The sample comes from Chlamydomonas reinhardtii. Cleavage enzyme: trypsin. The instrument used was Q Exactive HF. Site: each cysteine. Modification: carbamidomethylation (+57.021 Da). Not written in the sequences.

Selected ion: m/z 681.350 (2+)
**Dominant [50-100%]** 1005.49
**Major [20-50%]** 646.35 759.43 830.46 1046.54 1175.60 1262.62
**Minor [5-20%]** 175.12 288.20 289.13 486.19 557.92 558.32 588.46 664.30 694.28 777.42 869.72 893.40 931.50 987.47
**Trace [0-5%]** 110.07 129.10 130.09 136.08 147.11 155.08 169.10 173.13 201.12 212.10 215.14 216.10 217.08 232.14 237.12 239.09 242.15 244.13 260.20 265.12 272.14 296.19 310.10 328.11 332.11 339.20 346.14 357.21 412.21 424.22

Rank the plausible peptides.
#1 VSEDTALTAADLR (99%)

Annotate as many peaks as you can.
175.12	y1
288.20	y2
646.35	y6
759.43	y7
830.46	y8
931.50	y9
1046.54	y10
1175.60	y11
1262.62	y12
169.10	b2-H2O
215.14	int. LT
217.08	int. SE
244.13	int. TAA
332.11	int. SED
357.21	int. ALTA

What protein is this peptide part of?
pyruvate, phosphate dikinase (CHLRE_17g734548v5, A0A2K3CR97), residues 249 to 261.

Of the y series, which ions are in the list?
y1, y2, y6, y7, y8, y9, y10, y11 and y12.

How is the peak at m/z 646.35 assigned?
The annotation at m/z 646.35 is y6, which stands for the last 6 residues (TAADLR), charge 1+.

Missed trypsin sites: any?
None present.